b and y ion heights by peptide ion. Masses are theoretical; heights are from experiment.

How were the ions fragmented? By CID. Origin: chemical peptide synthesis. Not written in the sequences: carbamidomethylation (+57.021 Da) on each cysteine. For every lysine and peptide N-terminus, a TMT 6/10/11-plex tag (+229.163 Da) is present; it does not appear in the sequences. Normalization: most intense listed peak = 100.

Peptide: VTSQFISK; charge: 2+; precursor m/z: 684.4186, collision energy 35
329.239 38 b1
376.276 45 y1
430.286 20 b2
463.308 74 y2
517.318 18 b3
520.303 4 y7^2
576.392 48 y3
645.377 44 b4
723.460 41 y4
792.445 48 b5
851.519 18 y5
905.529 46 b6
938.551 34 y6
992.561 20 b7
1039.599 100 y7

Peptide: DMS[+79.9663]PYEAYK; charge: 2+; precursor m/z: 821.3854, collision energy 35
345.197 14 b1
376.276 9 y1
476.238 4 b2
539.339 10 y2
610.376 19 y3
643.236 5 b3
739.419 7 y4
740.289 1 b4
902.482 2 y5
903.352 2 b5
999.535 100 y6
1032.395 10 b6
1103.432 4 b7
1166.533 1 y7
1266.495 4 b8
1297.574 5 y8

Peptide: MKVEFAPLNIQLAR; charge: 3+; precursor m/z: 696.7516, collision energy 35
246.156 1 y2
359.240 14 y3
361.211 4 b1
409.272 14 b3^2
414.259 1 y7^2
462.785 6 y8^2
473.793 100 b4^2
487.299 9 y4
498.303 2 y9^2
547.328 61 b5^2
571.838 6 y10^2
582.846 100 b6^2
600.383 7 y5
631.373 22 b7^2
636.359 3 y11^2
685.893 5 y12^2
714.426 18 y6
718.469 3 b2
744.936 51 b9^2
801.478 18 b10^2
817.537 3 b3
827.510 10 y7
864.522 13 y13^2
865.507 19 b11^2
922.049 9 b12^2
924.562 76 y8
946.580 4 b4
957.568 23 b13^2
995.600 17 y9
1093.648 6 b5
1142.668 21 y10
1164.685 16 b6
1271.711 6 y11
1370.779 4 y12

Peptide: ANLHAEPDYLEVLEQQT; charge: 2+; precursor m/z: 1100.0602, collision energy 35
376.183 3 y3
415.250 4 b2
528.334 7 b3
539.280 6 b8^2
618.309 10 y5
620.812 14 b9^2
665.393 19 b4
677.354 12 b10^2
717.378 10 y6
736.430 21 b5
741.875 76 b11^2
791.409 86 b12^2
846.420 1 y7
847.951 49 b13^2
865.473 79 b6
892.939 1 y15^2
912.472 68 b14^2
949.960 4 y16^2
959.504 11 y8
962.526 4 b7
976.502 69 b15^2
1040.531 100 b16^2
1077.553 35 b8
1122.568 4 y9
1240.616 12 b9
1334.647 18 y11
1353.700 12 b10
1463.690 6 y12
1482.743 24 b11
1534.727 3 y13
1581.811 33 b12
1694.895 14 b13
1823.938 14 b14
1951.996 3 b15

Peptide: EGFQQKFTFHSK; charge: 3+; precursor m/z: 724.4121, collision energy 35
300.687 5 y3^2
359.213 22 b1
374.221 2 y4^2
376.276 32 y1
416.234 10 b2
424.745 2 y5^2
463.308 77 y2
498.279 2 y6^2
563.303 14 b3
588.843 68 b6^2
600.367 71 y3
662.377 63 b7^2
676.908 32 y7^2
691.361 50 b4
712.901 66 b8^2
740.937 12 y8^2
747.435 39 y4
786.435 69 b9^2
804.967 13 y9^2
819.420 17 b5
848.483 39 y5
854.964 74 b10^2
878.501 14 y10^2
898.480 20 b11^2
907.012 100 y11^2
995.551 26 y6
1176.678 4 b6
1323.746 5 b7
1352.809 2 y7
1424.794 3 b8
1480.868 1 y8
1571.862 4 b9

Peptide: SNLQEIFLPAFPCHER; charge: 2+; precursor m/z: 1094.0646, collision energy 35
431.245 5 b2
544.329 5 b3
601.251 2 y4
672.388 13 b4
698.304 16 y5
801.430 32 b5
845.372 10 y6
878.946 5 y14^2
914.514 30 b6
916.409 7 y7
935.967 2 y15^2
1007.009 2 b15^2
1013.462 89 y8
1061.583 100 b7
1126.546 17 y9
1174.667 56 b8
1271.720 1 b9
1273.615 34 y10
1342.757 7 b10
1386.699 16 y11
1489.825 5 b11
1515.741 8 y12
1586.878 1 b12
1643.800 5 y13
1756.884 1 y14
1870.927 2 y15

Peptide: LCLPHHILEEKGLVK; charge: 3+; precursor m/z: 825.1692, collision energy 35
343.254 12 b1
376.276 40 y1
425.744 2 b5^2
475.344 18 y2
494.273 26 b6^2
501.857 14 y5^2
503.285 28 b2
550.815 10 b7^2
566.379 17 y6^2
588.428 21 y3
607.357 7 b8^2
616.369 32 b3
630.900 11 y7^2
645.450 29 y4
671.879 100 b9^2
687.442 27 y8^2
713.422 6 b4
736.400 9 b10^2
743.984 27 y9^2
812.514 23 y10^2
850.481 29 b5
881.043 11 y11^2
915.029 19 b11^2
929.569 88 y12^2
943.540 12 b12^2
986.111 49 y13^2
987.540 19 b6
1000.082 25 b13^2
1002.708 11 y5
1049.616 36 b14^2
1066.127 29 y14^2
1100.624 10 b7
1131.750 9 y6
1213.708 6 b8
1260.793 9 y7
1342.750 12 b9
1373.877 8 y8
1471.793 6 b10
1486.961 3 y9
1624.020 2 y10

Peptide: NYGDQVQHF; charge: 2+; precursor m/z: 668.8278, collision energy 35
303.145 28 y2
344.213 3 b1
431.204 5 y3
507.276 4 b2
530.272 2 y4
564.298 21 b3
586.288 76 b8^2
658.331 7 y5
679.325 37 b4
807.383 25 b5
830.379 2 y7
906.452 36 b6
993.442 2 y8
1034.510 100 b7